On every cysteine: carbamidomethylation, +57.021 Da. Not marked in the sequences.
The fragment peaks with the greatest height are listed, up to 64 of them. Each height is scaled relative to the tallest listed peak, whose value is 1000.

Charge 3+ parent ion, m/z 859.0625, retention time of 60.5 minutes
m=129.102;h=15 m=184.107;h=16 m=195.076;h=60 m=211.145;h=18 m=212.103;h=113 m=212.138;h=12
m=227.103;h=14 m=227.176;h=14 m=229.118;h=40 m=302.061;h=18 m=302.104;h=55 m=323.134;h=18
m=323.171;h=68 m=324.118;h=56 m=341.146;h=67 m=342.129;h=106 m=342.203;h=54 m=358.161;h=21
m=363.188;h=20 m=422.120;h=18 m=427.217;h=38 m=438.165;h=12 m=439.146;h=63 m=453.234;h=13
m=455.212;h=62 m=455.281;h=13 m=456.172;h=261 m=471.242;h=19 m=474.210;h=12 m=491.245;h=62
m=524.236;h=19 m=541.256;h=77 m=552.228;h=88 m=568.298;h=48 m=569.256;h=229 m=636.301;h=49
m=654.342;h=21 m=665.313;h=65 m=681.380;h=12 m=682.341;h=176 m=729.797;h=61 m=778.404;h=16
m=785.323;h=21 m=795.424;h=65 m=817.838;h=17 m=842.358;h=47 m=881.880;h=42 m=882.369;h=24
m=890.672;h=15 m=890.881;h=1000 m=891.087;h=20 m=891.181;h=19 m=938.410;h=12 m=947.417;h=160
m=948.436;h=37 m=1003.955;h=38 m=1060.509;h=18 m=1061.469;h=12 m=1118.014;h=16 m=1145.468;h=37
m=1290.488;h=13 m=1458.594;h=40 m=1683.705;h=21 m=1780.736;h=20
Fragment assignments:
y3+	363.188
y4+	491.245
y9+	1145.468
y12+	1458.594
y12++	729.797
y14+	1683.705
y14++	842.358
y15+	1780.736
y15++	890.881
y16++	947.417
y17++	1003.955
y18++	1060.509
y19++	1118.014
b2+	212.103
b3+	341.146
b4+	456.172
b5+	569.256
b6+	682.341
b7+	795.424
y1-H2O+	129.102
y13-NH3++	785.323
y15-H2O++	881.880
y15-NH3++	882.369
y16-H2O++	938.410
b2-NH3+	195.076
b3-H2O+	323.134
b3-NH3+	324.118
b4-H2O+	438.165
b4-NH3+	439.146
b5-NH3+	552.228
b6-NH3+	665.313
b7-NH3+	778.404
a2+	184.107
a6+	654.342
int IP	211.145
int PE	227.103
int II	227.176
int DI	229.118
int PPQ	323.171
int PED	342.129
int DII	342.203
int EDI	358.161
int PEDI	455.212
int EDII	471.242
int PEDII	568.298
int PPQPTD	636.301
int PEDIII	681.380
Peptide call: NPEDIIIPPQPTDHCQNDQSEK (prob. 99%)
Mods: only the fixed ones; Molecular formula: C107H167N31O41S; Calculated mass: 2574.1656 Da; Matched intensity: 90%; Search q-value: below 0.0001; Stretches of unproven order: N1-P2, P9-Q10, P11-D13, H14-D18, S20-K22

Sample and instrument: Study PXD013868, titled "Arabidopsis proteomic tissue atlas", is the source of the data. Taxon: Arabidopsis thaliana. Proteolytic enzyme: trypsin. Setup: Q Exactive HF, HCD.